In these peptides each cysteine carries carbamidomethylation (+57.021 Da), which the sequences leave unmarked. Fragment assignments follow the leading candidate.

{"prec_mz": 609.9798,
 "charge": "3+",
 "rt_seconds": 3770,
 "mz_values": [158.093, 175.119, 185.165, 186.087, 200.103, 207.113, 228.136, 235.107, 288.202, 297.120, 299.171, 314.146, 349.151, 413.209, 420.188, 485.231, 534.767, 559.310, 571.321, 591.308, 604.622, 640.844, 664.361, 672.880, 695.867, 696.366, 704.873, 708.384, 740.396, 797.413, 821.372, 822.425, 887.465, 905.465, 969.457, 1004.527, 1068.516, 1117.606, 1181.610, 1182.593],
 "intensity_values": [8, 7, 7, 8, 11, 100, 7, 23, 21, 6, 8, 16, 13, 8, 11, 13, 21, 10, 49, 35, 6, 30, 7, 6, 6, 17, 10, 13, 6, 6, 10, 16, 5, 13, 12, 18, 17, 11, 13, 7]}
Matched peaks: y1 +R (175.119) | y2 +I (288.202) | y5 +PGE (571.321) | y6 +H (708.384) | y7 +N (822.425) | y8 +M(ox) (969.457) | y8^2+ (485.231) | y9 +V (1068.516) | y9^2+ (534.767) | y10 +I (1181.610) | y10^2+ (591.308) | y11^2+ +V (640.844) | y12^2+ +Q (704.873) | y13^2+ +A (740.396) | y14^2+ +N (797.413) | b2 +SF (235.107) | b3 +N (349.151) | b4 +A (420.188) | y1-NH3 (158.093) | y8-CH4SO (905.465) | y9-CH4SO (1004.527) | y10-CH4SO (1117.606) | y10-CH4SO^2+ (559.310) | y12-H2O^2+ (695.867) | y12-NH3^2+ (696.366) | a2 (207.113) | internal-NA (186.087) | internal-AQ (200.103) | internal-QV (228.136) | internal-AQV (299.171) | internal-NAQ (314.146)
Putative peptide: SFNAQVIVM(ox)NHPGEIR (prob. 0.99)
Modifications: oxidation on M9; Chemical formula: C79H126N24O24S; Theoretical neutral mass: 1826.9098 Da; Mass error: +4.3 ppm; Cleavages seen: 12 of 15; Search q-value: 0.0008; Precursor neutral mass: 1826.918 Da; Specificity: one end was not made by the enzyme; Residues the ladder does not order: S1-F2, P12-E14

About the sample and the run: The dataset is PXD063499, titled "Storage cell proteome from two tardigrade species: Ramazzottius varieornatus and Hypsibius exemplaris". The study covers Ramazzottius varieornatus and Hypsibius exemplaris. Recorded for this sample: material: storage cells; treatment: starved 48 h. Digested with trypsin. Instrument = Orbitrap Exploris 480; fragmentation = HCD.